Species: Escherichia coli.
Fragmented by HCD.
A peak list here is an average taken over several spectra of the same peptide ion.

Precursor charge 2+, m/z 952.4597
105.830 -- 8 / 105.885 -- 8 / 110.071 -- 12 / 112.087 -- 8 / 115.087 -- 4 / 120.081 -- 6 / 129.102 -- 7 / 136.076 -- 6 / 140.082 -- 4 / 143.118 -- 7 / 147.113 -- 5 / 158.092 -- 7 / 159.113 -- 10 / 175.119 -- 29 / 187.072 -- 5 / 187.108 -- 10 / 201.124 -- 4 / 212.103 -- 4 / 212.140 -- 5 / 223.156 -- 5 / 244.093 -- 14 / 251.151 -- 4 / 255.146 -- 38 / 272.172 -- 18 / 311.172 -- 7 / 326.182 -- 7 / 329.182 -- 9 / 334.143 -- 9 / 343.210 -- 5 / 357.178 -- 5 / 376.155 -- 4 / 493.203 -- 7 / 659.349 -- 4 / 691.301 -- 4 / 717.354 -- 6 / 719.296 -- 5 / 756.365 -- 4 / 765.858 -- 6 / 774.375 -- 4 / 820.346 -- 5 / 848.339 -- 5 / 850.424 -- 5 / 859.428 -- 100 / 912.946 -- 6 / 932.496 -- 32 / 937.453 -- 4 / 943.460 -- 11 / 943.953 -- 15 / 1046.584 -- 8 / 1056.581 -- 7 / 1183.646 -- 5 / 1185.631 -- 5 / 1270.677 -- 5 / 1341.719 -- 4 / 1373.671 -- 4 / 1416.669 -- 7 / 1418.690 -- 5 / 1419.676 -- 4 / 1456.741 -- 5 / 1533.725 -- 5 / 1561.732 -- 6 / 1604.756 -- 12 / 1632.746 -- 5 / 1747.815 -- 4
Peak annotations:
ion	m/z
imm R-NH3	112.087
y1-NH3	158.092
y1	175.119
b2	187.072
NP internal	212.103
b3	244.093
y2-NH3	255.146
y2	272.172
AAAP internal	311.172
y3-NH3	326.182
a4	329.182
y3	343.210
b4	357.178
y7	659.349
a7	691.301
y14 2+	717.354
b7	719.296
y8-NH3	756.365
y15-NH3 2+	765.858
y15 2+	774.375
a8	820.346
b8	848.339
y17-H2O 2+	850.424
y17 2+	859.428
prec-NH3 2+	943.953
y11	1056.581
y12	1185.631
y14-NH3	1416.669
a17	1604.756
b17	1632.746
Possible identities: {"ADGINPEELLGNSSAAAPR with a sodium ion in place of a proton (+21.982 Da); the site is not settled": "confident"}
Protein: DNA-binding protein StpA (stpA, P0ACG1) | Residues: 67-85